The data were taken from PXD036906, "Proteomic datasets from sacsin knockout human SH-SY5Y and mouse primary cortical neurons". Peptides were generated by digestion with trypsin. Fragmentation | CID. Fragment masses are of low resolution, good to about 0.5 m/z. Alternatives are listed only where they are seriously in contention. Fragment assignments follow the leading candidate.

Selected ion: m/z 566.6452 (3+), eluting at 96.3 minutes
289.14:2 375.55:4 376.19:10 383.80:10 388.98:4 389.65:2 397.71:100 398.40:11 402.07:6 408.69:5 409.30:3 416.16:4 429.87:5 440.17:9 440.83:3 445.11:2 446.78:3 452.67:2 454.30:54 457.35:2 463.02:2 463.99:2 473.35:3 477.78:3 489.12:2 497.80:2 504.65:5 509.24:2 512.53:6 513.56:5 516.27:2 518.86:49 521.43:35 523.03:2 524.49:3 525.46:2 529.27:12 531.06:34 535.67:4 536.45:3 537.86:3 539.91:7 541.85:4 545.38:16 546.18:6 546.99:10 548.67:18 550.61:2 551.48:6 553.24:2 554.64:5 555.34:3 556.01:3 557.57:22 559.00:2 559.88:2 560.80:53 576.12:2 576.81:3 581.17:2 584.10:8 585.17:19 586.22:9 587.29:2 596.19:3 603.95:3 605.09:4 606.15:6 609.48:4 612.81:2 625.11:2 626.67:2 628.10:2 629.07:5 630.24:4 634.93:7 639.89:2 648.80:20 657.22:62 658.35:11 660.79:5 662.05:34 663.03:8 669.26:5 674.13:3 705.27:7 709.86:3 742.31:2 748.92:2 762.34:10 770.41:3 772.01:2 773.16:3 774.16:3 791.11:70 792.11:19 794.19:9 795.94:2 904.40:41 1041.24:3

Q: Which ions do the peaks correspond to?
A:
397.71  b(5)(2+)
402.07  y(3)
416.16  b(2)
454.30  b(6)(2+)
518.86  b(7)(2+)
521.43  y(8)(2+)
529.27  b(3)
531.06  y(4)
560.80  precursor-H2O(3+)
584.10  b(8)(2+)
585.17  y(9)(2+)
648.80  b(9)(2+)
657.22  b(4)
658.35  b(4) isotope
662.05  y(5)
663.03  y(5) isotope
762.34  b(11)(2+)
791.11  y(6)
792.11  y(6) isotope
794.19  b(5)
904.40  y(7)
1041.24  y(8)

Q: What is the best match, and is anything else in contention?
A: {"[TMT6plex]-SVLQHLEMELNR": "very strong"}

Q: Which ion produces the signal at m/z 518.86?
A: m/z 518.86 represents b(7)(2+), namely the first 7 residues (SVLQHLE), charge 2+.

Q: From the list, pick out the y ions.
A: y3, y4, y5, y6, y7, y8 and y9.

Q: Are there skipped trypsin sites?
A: No, none.

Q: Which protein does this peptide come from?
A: Kinesin heavy chain isoform 5C (Kif5c, P28738), residues 358 to 369 (shared; other genes: 2).